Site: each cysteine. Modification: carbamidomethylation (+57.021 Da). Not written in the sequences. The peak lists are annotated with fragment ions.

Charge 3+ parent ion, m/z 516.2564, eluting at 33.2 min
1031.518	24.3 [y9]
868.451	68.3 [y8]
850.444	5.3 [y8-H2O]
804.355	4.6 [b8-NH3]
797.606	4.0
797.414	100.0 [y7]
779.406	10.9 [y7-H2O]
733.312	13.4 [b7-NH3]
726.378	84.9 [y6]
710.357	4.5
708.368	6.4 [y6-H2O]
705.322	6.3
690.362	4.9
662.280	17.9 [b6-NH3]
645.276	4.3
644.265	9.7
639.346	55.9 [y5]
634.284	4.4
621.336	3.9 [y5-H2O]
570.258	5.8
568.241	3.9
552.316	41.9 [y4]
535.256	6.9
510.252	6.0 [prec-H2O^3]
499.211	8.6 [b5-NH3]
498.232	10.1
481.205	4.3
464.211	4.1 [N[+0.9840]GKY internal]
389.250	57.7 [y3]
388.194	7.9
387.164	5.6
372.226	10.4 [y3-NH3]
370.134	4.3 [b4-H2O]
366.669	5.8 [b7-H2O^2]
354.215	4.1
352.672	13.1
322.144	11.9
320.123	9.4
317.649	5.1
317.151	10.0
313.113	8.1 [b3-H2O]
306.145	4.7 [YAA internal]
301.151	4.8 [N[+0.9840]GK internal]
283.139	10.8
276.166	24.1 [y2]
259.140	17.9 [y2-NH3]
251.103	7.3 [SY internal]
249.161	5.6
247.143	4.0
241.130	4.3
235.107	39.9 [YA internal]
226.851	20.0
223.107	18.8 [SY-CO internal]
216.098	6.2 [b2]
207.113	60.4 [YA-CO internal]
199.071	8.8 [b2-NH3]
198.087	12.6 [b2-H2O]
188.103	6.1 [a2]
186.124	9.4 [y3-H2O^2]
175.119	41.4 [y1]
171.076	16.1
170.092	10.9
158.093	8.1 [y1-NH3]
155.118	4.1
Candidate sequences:
* QSN[+0.9840]GKYAASSYLTR | 0.55
* anything else | 0.45
Observed mass: 1545.747 Da

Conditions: The specimen is from Equus caballus. Sample conditions: health: non-pregnant; time: day 14 post-ovulation. The protease used was trypsin. These are HCD spectra.